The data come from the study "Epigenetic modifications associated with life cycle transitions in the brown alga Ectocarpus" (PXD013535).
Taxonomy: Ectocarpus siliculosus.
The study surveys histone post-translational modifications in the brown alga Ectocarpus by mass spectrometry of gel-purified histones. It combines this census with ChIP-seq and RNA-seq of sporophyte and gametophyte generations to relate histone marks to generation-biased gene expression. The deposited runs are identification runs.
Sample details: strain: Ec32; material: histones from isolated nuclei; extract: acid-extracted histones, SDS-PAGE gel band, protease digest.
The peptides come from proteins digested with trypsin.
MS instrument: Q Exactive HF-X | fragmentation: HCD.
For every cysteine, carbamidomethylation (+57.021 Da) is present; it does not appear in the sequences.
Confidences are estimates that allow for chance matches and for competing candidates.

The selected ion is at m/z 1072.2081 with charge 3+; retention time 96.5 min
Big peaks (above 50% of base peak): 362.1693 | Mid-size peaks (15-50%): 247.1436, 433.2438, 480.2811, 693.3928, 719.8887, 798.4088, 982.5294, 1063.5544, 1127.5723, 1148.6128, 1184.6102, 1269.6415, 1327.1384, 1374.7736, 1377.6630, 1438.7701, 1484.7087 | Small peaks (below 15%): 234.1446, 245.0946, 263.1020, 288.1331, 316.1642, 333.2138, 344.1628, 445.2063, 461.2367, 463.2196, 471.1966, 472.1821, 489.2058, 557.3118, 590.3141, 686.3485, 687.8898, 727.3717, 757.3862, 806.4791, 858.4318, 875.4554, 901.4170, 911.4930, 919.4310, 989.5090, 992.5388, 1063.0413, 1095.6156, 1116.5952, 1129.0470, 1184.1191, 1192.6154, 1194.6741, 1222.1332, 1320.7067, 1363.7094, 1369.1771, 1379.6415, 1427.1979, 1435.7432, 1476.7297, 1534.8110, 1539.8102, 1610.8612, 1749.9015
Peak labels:
590.3141: y5
727.3717: y6
798.4088: y7
911.4930: y8
982.5294: y9
1095.6156: y10
1194.6741: y11
1438.7701: y13
719.8887: y13++
1539.8102: y14
1610.8612: y15
1148.6128: y21++
1222.1332: y22++
1363.7094: y25++
288.1331: b2
489.2058: b4
919.4310: b8
1427.1979: b26++
1374.7736: y13-CH4SO
687.8898: y13-CH4SO++
1116.5952: y21-CH4SO++
471.1966: b4-H2O
472.1821: b4-NH3
901.4170: b8-H2O
316.1642: int PFA
344.1628: int PM(ox)V
686.3485: int PFALQE
Sequence: WTSNPVSFPFALQEATPM(ox)VIAIAHDINTK (secure, 99%)
Formula: C147H224N36O43S | Monoisotopic mass: 3213.6169 Da | Error: -4.5 ppm | Share of listed intensity explained: 36% | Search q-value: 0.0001 | Species: Ectocarpus siliculosus | Residues whose order the peaks leave open: W1-T2, S3-N4, P5-S7, P9-E14, P17-M18, D25-I26, N27-K29
Probable co-eluting peptide: VFDVTDGNIEFEVNTVDKEAGEIGGVFVSK, charge 3, m/z 1072.20; its peaks: y2 234.1446, b2 247.1436, y3 333.2138, b3 362.1693, b4 461.2367, y4 480.2811, y7 693.3928, y8 806.4791, y10 992.5388, y12 1192.6154, y13 1320.7067, y14 1435.7432, y15 1534.8110, y17 1749.9015